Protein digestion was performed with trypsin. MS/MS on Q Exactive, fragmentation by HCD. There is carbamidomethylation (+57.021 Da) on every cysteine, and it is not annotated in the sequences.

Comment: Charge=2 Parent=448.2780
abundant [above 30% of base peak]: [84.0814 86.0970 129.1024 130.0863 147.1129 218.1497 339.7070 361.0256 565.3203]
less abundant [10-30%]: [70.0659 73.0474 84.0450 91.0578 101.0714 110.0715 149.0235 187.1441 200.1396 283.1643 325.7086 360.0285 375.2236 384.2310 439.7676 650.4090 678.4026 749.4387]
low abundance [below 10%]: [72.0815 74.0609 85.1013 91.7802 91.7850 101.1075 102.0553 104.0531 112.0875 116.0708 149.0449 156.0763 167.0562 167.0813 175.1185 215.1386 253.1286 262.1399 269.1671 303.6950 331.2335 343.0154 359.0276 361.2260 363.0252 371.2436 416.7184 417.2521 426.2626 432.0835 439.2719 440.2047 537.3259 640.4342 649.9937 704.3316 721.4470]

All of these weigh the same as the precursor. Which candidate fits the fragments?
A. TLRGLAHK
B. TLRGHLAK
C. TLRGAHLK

Which one? B, TLRGHLAK. Ion matches (b and y): 5 for A, 11 for B and 5 for C.

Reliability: near certain, 98%
Assigned peaks:
- 74.0609: a1
- 84.0814: imm. K-NH3
- 86.0970: imm. L/I
- 101.1075: imm. K
- 110.0715: imm. H
- 112.0875: imm. R-NH3
- 129.1024: y1-H2O
- 130.0863: y1-NH3
- 147.1129: y1
- 187.1441: a2
- 200.1396: y2-H2O
- 215.1386: b2
- 218.1497: y2
- 283.1643: b5++
- 331.2335: y3
- 339.7070: b6++
- 371.2436: b3
- 375.2236: b7++
- 439.2719: prec-H2O++
- 439.7676: prec-NH3++
- 537.3259: a5
- 565.3203: b5
- 650.4090: a6
- 678.4026: b6
- 721.4470: a7
- 749.4387: b7